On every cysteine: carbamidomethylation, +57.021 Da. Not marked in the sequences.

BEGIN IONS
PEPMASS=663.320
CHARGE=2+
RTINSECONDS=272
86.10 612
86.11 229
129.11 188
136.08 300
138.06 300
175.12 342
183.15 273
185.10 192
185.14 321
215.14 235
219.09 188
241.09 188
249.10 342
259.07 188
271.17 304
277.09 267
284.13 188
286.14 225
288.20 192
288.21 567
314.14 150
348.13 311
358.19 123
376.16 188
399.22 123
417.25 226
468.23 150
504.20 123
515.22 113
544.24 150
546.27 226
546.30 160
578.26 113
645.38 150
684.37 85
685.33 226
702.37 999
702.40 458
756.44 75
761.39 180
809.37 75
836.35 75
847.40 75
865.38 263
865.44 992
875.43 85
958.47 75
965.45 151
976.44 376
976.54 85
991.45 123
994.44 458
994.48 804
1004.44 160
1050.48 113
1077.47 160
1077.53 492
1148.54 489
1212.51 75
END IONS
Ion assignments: 175.12 -> y1, 288.21 -> y2, 417.25 -> y3, 546.30 -> y4, 645.38 -> y5, 702.37 -> y6, 865.44 -> y7, 994.48 -> y8, 185.14 -> b2, 271.17 -> y2-NH3, 399.22 -> y3-H2O, 684.37 -> y6-H2O, 685.33 -> y6-NH3, 847.40 -> y7-H2O, 976.44 -> y8-H2O, 1077.53 -> y9-CH4SO, 314.14 -> b3-H2O, 86.10 -> a1, 286.14 -> internal GVE, 348.13 -> internal AM[+15.9949]E
Candidates, best first:
1) LAM[+15.9949]EYGVEELR (very high, 99%)
PTMs: oxidation on M3 | Chemical formula: C57H92N14O20S | Explained intensity: 50% | Cleavages seen: 9 of 10 | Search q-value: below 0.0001 | Precursor neutral mass: 1324.625 Da

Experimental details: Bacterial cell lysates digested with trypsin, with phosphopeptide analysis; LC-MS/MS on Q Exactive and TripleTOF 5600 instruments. The sample: organism: Helicobacter pylori. The protease here was trypsin.